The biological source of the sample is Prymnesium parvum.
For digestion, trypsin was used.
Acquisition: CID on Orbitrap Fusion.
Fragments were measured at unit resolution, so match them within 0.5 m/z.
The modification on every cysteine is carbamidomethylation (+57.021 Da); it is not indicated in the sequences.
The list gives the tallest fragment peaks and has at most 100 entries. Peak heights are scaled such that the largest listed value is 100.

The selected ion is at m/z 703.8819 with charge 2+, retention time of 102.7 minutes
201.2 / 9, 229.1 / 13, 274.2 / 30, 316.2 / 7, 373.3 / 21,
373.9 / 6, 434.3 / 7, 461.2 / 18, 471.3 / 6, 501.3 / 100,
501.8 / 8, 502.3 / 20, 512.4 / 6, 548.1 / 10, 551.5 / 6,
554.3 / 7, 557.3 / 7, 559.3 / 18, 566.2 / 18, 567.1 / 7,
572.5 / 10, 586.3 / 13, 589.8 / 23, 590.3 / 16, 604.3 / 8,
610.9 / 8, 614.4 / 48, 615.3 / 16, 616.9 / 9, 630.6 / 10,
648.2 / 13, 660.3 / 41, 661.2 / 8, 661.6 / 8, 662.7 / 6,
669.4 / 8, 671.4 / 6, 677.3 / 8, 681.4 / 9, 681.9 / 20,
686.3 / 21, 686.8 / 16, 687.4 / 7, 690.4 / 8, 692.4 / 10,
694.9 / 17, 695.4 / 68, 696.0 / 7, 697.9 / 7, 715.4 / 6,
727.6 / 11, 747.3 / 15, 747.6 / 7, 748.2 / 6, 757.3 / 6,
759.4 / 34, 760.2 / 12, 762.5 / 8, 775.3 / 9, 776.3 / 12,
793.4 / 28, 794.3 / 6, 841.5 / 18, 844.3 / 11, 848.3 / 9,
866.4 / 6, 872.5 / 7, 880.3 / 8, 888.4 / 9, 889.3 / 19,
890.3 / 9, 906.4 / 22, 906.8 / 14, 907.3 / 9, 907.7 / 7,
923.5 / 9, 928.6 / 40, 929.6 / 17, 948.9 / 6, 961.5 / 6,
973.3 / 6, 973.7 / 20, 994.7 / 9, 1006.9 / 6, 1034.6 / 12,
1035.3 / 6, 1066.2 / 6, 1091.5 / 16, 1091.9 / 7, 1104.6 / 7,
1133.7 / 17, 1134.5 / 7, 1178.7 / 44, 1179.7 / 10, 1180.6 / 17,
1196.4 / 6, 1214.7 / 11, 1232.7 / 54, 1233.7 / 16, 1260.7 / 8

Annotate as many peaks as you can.
  274.2 y2 +VR
  373.3 y3 +V
  501.3 y4 +Q
  614.4 y5 +I
  727.6 y6 +L
  841.5 y7 +N
  928.6 y8 +S
  1091.5 y9 +Y
  1178.7 y10 +S
  229.1 b2 +DI
  316.2 b3 +S
  566.2 b5 +YS
  793.4 b7 +NL
  906.4 b8 +I
  1034.6 b9 +Q
  1133.7 b10 +V
  1232.7 b11 +V
  461.2 b4-H2O
  776.3 b7-NH3
  888.4 b8-H2O
  1214.7 b11-H2O
  201.2 a2
  694.9 parent-H2O++
  567.1 b5 isotope
  615.3 y5 isotope
  794.3 b7 isotope
  929.6 y8 isotope
  1179.7 y10 isotope
  1233.7 b11 isotope

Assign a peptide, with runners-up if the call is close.
DISYSNLIQVVR
Estimated confidence: firm, 99%

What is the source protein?
Mannosylglycerate hydrolase MGH1-like glycoside hydrolase domain-containing protein (AB1Y20_011230, A0AB34INP6), residues 453 to 464.

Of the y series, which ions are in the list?
y2, y3, y4, y5, y6, y7, y8, y9 and y10.

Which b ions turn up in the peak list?
b2, b3, b5, b7, b8, b9, b10 and b11.